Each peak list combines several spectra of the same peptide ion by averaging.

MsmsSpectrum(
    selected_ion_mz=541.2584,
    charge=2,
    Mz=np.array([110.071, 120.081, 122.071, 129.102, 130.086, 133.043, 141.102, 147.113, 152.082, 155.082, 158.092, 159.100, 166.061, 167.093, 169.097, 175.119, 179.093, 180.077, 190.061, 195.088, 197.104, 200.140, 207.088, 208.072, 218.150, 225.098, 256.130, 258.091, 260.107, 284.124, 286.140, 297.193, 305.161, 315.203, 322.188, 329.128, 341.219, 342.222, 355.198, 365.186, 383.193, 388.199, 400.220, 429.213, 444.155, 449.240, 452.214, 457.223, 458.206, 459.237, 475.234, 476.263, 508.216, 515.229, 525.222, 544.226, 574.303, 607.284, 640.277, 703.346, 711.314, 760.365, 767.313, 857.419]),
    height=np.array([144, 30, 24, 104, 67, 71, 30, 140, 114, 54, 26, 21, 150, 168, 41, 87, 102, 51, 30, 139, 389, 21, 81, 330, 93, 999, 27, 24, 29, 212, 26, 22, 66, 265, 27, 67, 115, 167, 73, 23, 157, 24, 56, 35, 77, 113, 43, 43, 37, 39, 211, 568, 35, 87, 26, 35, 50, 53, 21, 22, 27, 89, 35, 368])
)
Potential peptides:
- SHPGEVC[Carbamidomethyl]PAK: confident, 99%
Modified residues: carbamidomethylation on C7 | Elemental formula: C45H72N14O15S | Theoretical neutral mass: 1080.5022 Da | Intensity explained: 58% | Bonds covered: 8 of 9 | Protein match: Alkyl hydroperoxide reductase C (ahpC, P0AE08) | Order taken from the database: S1-H2
Labelled peaks:
- H immonium, 110.071
- y(1)-H2O, 129.102
- y(1)-NH3, 130.086
- C(cam) immonium, 133.043
- internal PA-CO, 141.102
- y(1), 147.113
- internal PG, 155.082
- internal PA, 169.097
- a(2), 197.104
- y(2)-H2O, 200.140
- b(2)-H2O, 207.088
- y(2), 218.150
- b(2), 225.098
- internal C[Carbamidomethyl]P, 258.091
- internal VC[Carbamidomethyl], 260.107
- internal PGE, 284.124
- internal GEV, 286.140
- y(3)-H2O, 297.193
- y(3), 315.203
- internal C[Carbamidomethyl]PA, 329.128
- internal PGEV, 383.193
- y(8)++, 429.213
- y(4)-H2O, 457.223
- y(4)-NH3, 458.206
- y(4), 475.234
- b(5), 508.216
- y(5), 574.303
- b(6), 607.284
- internal PGEVC[Carbamidomethyl]P, 640.277
- y(6), 703.346
- y(7), 760.365
- b(7), 767.313
- y(8), 857.419

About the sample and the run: This one is from Escherichia coli. Peptides were fragmented with HCD.